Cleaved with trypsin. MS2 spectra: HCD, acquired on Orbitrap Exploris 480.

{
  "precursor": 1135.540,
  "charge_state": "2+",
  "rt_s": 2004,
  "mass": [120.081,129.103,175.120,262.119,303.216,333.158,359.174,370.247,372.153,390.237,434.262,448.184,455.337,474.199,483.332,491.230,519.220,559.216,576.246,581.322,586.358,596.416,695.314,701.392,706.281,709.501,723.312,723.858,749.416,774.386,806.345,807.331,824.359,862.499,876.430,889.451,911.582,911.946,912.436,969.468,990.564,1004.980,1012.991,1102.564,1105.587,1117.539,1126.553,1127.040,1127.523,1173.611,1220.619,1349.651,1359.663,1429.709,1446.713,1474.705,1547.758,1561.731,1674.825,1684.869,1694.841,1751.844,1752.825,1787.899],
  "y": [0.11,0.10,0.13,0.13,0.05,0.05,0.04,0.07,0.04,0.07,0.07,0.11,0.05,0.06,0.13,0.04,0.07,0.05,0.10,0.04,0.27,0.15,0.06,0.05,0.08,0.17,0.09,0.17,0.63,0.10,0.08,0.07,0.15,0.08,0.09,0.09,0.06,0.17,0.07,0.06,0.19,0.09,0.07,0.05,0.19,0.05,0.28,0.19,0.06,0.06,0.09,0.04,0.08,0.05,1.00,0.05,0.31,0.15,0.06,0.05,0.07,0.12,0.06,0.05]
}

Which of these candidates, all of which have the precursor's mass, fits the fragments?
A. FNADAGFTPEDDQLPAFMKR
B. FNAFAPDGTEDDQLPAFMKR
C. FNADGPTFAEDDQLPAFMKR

A. Compare the matched b and y ions: 27 for A, 14 for B and 16 for C.

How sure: confident
Peak assignments:
* 1446.713 = y12
* 749.416 = y6
* 1547.758 = y13
* 1105.587 = y9
* 990.564 = y8
* 723.858 = y12^2
* 911.946 = y16^2
* 824.359 = b8
* 262.119 = b2
* 175.120 = y1
* 1751.844 = y15
* 448.184 = b4
* 120.081 = F immonium
* 774.386 = y13^2
* 576.246 = b6
* 1220.619 = y10
* 876.430 = y15^2
* 723.312 = b7
* 1004.980 = y18^2
* 862.499 = y7
* 806.345 = b8-18
* 706.281 = b7-17
* 434.262 = y3
* 519.220 = b5
* 1694.841 = y14
* 807.331 = b8-17
* 969.468 = y17^2
* 695.314 = a7
* 559.216 = b6-17
* 333.158 = b3
* 303.216 = y2
* 1349.651 = y11
* 581.322 = y4
* 491.230 = a5
* 372.153 = int(NADA)